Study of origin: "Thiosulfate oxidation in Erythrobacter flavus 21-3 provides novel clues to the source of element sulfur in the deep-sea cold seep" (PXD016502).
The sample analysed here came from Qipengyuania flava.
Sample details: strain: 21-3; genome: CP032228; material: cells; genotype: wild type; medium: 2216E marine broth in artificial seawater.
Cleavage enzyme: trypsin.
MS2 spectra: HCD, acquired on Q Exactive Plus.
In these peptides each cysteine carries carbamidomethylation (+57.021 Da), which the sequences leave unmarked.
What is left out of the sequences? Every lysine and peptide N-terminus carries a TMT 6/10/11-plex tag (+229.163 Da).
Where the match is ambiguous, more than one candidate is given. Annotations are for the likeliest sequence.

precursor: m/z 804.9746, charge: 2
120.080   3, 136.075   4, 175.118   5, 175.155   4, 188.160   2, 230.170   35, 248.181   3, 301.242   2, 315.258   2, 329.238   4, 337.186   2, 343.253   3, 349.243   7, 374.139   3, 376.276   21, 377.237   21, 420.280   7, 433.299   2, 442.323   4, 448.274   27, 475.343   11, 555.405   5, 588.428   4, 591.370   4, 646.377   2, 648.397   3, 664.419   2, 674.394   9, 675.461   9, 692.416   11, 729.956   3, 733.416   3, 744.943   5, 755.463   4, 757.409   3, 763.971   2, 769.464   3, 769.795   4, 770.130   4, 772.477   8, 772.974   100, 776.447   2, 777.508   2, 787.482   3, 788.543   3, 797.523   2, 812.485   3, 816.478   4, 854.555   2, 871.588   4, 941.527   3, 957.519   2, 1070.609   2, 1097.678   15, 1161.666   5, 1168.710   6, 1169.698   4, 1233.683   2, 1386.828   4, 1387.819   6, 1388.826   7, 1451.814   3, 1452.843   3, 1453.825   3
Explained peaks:
y(1)	376.276
y(2)	475.343
y(3)	588.428
y(4)	675.461
y(5)	788.543
y(8)	1161.666
b(1)	377.237
b(2)	448.274
b(9)	1233.683
y(8)-CH4SO	1097.678
y(9)-CH4SO	1168.710
b(5)-CH4SO	757.409
b(7)-CH4SO	957.519
b(8)-CH4SO	1070.609
a(1)	349.243
a(2)	420.280
precursor-CH4SO(2+)	772.974
PEM(ox) internal	374.139
immonium F	120.080
whole tag	230.170
Proposed peptide: FAPEM(ox)ISIVK (confidence 0.99)
Formula: C69[13C]8H127N13[15N]2O19S
Mass error: -1.0 ppm
Matched intensity: 63%
Bond coverage: 7 of 9
Neutral mass: 1607.935 Da
Order not fixed by the main ion series: P3-M5